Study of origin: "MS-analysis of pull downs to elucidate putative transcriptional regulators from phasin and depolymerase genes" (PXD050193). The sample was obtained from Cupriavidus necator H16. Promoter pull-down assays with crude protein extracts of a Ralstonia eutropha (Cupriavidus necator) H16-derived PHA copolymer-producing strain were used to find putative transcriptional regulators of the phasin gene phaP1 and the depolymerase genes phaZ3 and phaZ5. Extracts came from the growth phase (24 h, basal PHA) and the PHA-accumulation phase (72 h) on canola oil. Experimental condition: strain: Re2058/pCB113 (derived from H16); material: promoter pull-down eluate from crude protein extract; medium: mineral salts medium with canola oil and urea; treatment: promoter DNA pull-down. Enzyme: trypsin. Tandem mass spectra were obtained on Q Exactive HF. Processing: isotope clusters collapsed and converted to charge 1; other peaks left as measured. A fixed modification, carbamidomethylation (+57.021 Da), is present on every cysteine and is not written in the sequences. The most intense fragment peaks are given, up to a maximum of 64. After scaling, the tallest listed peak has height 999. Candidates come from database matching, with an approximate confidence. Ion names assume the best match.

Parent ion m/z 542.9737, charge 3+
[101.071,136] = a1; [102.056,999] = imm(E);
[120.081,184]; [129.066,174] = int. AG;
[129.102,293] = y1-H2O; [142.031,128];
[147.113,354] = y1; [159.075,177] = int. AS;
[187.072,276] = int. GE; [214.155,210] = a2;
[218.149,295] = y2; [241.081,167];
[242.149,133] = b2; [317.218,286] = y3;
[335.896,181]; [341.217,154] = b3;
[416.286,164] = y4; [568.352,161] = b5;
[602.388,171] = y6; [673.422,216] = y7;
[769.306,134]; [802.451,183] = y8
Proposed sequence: QIVLNAGEEASVVVAK
Reliability: 0.99
Mods: none
Elemental formula: C71H123N19O24
Mass error: +0.3 ppm
Matched intensity: 85%
Protein: Chaperonin GroEL (groEL, Q0KDR7)
Position in protein: 453-468
Taxon: Cupriavidus necator
Observed mass: 1625.899 Da